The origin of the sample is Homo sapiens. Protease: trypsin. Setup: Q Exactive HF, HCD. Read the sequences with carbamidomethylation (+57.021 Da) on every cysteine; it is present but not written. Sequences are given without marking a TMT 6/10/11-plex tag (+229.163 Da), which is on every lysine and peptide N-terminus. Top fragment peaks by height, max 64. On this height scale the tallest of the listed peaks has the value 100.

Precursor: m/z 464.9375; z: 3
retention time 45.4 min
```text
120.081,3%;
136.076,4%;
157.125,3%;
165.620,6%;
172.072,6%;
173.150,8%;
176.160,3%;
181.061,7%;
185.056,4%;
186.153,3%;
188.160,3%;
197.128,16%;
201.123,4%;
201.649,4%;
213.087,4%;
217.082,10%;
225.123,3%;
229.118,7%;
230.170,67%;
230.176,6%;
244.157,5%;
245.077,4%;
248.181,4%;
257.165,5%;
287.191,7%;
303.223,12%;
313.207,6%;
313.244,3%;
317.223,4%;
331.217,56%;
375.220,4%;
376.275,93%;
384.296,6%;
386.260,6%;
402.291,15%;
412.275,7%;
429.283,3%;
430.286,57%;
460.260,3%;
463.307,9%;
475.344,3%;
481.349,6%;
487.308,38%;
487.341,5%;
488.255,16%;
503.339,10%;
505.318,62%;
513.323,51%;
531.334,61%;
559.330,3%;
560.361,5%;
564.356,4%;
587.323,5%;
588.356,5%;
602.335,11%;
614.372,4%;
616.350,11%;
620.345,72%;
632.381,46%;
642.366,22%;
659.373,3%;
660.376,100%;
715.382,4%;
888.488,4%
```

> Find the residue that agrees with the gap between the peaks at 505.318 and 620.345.
Gap 115.027: aspartate (D), residue mass 115.027.

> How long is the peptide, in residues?
Its length is 8 residues.

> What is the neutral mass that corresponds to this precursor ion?
1391.791 Da [(m/z − 1.00728) × 3].

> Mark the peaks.
376.275 y1+ +K | 505.318 y2+ +E | 620.345 y3+ +D | 331.217 b1+ +T | 430.286 b2+ +V | 531.334 b3+ +T | 660.376 b4+ +E | 888.488 b6+ +ID | 487.308 y2-H2O+ | 244.157 y2-H2O++ | 602.335 y3-H2O+ | 412.275 b2-H2O+ | 513.323 b3-H2O+ | 642.366 b4-H2O+ | 303.223 a1+ | 402.291 a2+ | 503.339 a3+ | 632.381 a4+ | 201.123 int(VT) | 217.082 int(DE-CO) | 229.118 int(ID) | 245.077 int(DE) | 230.170 tag ion

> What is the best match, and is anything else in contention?
TVTEIDEK
Conf.: almost certain, 99%

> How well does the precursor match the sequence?
Calculated m/z 464.9377 implies an error of -0.5 ppm.

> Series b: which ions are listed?
b1, b2, b3, b4 and b6.

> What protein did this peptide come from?
Proteasome activator complex subunit 3 (PSME3, P61289), residues 205 to 212.

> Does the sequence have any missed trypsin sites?
Missed sites: 0.